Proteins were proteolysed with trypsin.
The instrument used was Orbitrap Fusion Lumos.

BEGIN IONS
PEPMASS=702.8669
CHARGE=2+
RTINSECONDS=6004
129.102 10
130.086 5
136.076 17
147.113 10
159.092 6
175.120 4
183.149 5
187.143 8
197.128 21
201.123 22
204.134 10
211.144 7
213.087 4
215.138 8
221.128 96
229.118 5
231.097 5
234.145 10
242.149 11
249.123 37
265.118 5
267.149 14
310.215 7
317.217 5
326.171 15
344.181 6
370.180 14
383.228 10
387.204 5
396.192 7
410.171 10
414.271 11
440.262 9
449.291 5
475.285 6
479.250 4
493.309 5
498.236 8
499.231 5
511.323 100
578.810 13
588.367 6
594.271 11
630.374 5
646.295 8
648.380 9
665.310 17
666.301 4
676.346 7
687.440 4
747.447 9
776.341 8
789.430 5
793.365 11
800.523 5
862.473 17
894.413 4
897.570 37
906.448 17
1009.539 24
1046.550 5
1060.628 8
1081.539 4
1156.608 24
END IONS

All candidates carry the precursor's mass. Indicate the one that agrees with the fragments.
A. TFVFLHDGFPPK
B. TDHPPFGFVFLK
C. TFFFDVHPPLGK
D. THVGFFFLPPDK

Candidate C, TFFFDVHPPLGK. How many b and y ions does each candidate match? 4 for A, 1 for B, 14 for C and 2 for D.

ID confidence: 99%
Fragment assignments:
147.11	y(1)
204.13	y(2)
317.22	y(3)
414.27	y(4)
511.32	y(5)
648.38	y(6)
747.45	y(7)
862.47	y(8)
1009.54	y(9)
1156.61	y(10)
578.81	y(10) 2+
249.12	b(2)
396.19	b(3)
894.41	b(7)
129.10	y(1)-H2O
130.09	y(1)-NH3
221.13	a(2)
183.15	int PL-CO
211.14	int PL
410.17	int FFD
499.23	int FDVH
Likely also present: LTEYPLVINTLK (2+), giving b(2) 215.14, b(3) 344.18, y(4) 475.29, y(5) 588.37, y(6) 687.44, y(7) 800.52, y(8) 897.57